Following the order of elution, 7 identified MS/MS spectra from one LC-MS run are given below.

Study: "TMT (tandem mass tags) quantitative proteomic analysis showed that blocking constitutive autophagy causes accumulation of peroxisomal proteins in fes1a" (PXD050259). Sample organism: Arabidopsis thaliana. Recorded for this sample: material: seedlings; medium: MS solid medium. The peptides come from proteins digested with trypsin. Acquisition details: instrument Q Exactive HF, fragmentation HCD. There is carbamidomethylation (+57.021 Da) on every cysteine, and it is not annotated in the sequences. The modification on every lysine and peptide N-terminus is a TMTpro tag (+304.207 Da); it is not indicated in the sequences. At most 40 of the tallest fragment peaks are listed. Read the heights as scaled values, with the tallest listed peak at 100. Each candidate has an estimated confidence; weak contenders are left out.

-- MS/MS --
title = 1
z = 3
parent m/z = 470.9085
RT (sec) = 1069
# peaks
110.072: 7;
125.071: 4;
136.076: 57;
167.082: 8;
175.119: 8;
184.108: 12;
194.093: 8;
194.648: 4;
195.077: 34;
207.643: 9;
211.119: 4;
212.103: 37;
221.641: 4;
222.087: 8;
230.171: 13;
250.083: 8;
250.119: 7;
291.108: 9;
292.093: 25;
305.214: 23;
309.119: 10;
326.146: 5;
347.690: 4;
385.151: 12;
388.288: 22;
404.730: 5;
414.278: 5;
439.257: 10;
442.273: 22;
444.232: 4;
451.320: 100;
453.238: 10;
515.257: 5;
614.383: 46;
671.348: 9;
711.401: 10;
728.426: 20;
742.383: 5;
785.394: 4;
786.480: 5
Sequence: HYAGVQEM[Oxidation]R
Probability correct: 85%
Runners-up: n/a
Ion assignments: 175.119 = y_1 +R | 442.273 = b_1 +H | 221.641 = b_1++ | 515.257 = y_4-CH4SO | 671.348 = y_6-CH4SO | 742.383 = y_7-CH4SO | 414.278 = a_1 | 110.072 = immonium H | 136.076 = immonium Y | 305.214 = intact tag

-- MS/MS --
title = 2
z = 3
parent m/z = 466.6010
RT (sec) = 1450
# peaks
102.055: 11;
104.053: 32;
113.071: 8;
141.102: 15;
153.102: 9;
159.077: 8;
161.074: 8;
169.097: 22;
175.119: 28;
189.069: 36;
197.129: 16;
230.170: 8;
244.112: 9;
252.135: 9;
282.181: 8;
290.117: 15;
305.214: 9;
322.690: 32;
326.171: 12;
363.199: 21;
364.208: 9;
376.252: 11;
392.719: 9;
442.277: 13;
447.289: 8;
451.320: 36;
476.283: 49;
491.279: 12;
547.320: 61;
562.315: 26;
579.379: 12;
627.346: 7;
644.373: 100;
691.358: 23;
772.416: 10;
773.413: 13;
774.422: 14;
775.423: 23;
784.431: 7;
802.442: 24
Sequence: AADEAGQK
Probability correct: 90%
Runners-up: n/a
Ion assignments: 451.320 = y_1 +K | 579.379 = y_2 +Q | 376.252 = b_1 +A | 447.289 = b_2 +A | 562.315 = b_3 +D | 691.358 = b_4 +E | 102.055 = immonium E | 305.214 = intact tag

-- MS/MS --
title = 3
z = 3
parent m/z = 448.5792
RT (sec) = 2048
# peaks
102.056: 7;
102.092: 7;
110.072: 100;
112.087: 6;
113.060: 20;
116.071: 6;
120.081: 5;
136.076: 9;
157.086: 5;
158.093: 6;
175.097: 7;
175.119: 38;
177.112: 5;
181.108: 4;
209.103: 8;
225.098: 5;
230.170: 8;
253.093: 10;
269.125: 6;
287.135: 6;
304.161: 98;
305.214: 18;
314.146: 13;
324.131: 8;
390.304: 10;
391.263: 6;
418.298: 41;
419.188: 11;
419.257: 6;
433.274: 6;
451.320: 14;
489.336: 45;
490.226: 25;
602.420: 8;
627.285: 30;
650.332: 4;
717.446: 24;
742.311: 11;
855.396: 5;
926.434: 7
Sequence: LALDHADER
Probability correct: 99%
Runners-up: n/a
Ion assignments: 175.119 = y_1 +R | 304.161 = y_2 +E | 419.188 = y_3 +D | 490.226 = y_4 +A | 627.285 = y_5 +H | 314.146 = y_5++ | 742.311 = y_6 +D | 855.396 = y_7 +L | 926.434 = y_8 +A | 418.298 = b_1 +L | 489.336 = b_2 +A | 602.420 = b_3 +L | 717.446 = b_4 +D | 158.093 = y_1-NH3 | 287.135 = y_2-NH3 | 390.304 = a_1 | 181.108 = int. HA-CO | 209.103 = int. HA | 225.098 = int. DH-CO | 253.093 = int. DH | 324.131 = int. DHA | 102.056 = immonium E | 110.072 = immonium H | 112.087 = immonium R-NH3 | 305.214 = intact tag

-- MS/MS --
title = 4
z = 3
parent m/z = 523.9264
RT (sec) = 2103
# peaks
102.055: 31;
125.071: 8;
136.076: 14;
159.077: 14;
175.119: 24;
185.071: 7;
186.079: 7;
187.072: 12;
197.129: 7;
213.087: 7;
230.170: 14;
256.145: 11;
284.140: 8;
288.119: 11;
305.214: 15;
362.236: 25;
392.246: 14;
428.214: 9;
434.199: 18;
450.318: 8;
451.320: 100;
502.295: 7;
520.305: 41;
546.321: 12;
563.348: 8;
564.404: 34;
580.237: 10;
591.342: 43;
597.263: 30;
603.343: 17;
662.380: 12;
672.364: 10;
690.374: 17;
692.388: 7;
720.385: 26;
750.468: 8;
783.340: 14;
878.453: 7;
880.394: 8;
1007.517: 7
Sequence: GPSGSPWYGSDR
Probability correct: 99%
Runners-up: n/a
Ion assignments: 175.119 = y_1 +R | 434.199 = y_4 +GSD | 597.263 = y_5 +Y | 783.340 = y_6 +W | 880.394 = y_7 +P | 362.236 = b_1 +G | 546.321 = b_3 +PS | 603.343 = b_4 +G | 690.374 = b_5 +S | 580.237 = y_5-NH3 | 672.364 = b_5-H2O | 662.380 = a_5 | 136.076 = immonium Y | 305.214 = intact tag
Likely interfering peptide: SQAETGEIK/3 at m/z 524.30, with 451.320 = y_1 | 520.305 = b_2 | 564.404 = y_2 | 591.342 = b_3 | 720.385 = b_4 | 750.468 = y_4 | 878.453 = b_6

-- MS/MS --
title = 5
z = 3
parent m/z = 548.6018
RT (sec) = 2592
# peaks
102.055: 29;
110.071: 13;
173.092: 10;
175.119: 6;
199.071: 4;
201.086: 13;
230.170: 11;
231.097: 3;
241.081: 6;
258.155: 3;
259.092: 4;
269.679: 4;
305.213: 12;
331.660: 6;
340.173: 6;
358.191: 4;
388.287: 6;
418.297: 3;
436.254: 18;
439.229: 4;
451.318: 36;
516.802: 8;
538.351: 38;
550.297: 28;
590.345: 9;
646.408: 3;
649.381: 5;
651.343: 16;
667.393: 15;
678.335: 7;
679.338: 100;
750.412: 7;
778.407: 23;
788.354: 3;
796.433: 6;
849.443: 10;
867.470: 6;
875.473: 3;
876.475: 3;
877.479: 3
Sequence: AVDHEFSDYTR
Probability correct: 90%
Runners-up: n/a
Ion assignments: 175.119 = y_1 +R | 439.229 = y_3 +YT | 788.354 = y_6 +FSD | 590.345 = b_3 +AVD | 258.155 = y_2-H2O | 102.055 = immonium E | 110.071 = immonium H | 305.213 = intact tag
Likely interfering peptide: MNEVAEESK/3 at m/z 548.96, with 451.318 = y_1 | 538.351 = y_2 | 550.297 = b_2 | 667.393 = y_3 | 679.338 = b_3 | 778.407 = b_4 | 796.433 = y_4 | 849.443 = b_5 | 867.470 = y_5

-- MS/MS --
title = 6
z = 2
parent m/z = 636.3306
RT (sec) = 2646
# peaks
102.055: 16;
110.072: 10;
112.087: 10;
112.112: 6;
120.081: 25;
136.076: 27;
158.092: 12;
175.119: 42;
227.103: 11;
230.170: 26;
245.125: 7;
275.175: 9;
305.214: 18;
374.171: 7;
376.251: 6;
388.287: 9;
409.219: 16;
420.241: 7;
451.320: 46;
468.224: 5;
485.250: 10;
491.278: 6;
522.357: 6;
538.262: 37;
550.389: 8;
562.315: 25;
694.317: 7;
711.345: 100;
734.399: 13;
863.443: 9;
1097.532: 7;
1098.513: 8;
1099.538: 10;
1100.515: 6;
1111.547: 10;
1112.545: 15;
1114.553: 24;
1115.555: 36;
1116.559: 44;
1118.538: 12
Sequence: GGISDEFSR
Probability correct: 90%
Runners-up: n/a
Ion assignments: 175.119 = y_1 +R | 409.219 = y_3 +FS | 538.262 = y_4 +E | 734.399 = b_5 | 863.443 = b_6 +E | 158.092 = y_1-NH3 | 245.125 = y_2-NH3 | 102.055 = immonium E | 112.087 = immonium R-NH3 | 120.081 = immonium F | 305.214 = intact tag

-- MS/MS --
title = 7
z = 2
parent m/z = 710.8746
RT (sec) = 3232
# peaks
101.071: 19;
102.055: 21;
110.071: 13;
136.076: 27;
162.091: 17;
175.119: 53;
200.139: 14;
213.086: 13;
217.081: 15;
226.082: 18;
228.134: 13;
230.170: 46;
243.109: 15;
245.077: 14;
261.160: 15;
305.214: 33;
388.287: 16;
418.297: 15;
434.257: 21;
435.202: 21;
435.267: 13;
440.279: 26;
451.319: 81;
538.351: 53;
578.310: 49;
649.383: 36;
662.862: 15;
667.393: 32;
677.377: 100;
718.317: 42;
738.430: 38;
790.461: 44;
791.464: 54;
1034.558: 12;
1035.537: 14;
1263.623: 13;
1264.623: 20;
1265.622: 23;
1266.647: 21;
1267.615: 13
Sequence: ALVDAPDMER
Probability correct: 85%
Runners-up: n/a
Ion assignments: 175.119 = y_1 +R | 435.202 = y_3 +ME | 718.317 = y_6 +APD | 102.055 = immonium E | 305.214 = intact tag
Likely interfering peptide: ESGVINEQNLAESK/3 at m/z 709.39, with 451.319 = y_1 | 538.351 = y_2 | 578.310 = b_3 | 667.393 = y_3 | 677.377 = b_4 | 738.430 = y_4 | 790.461 = b_5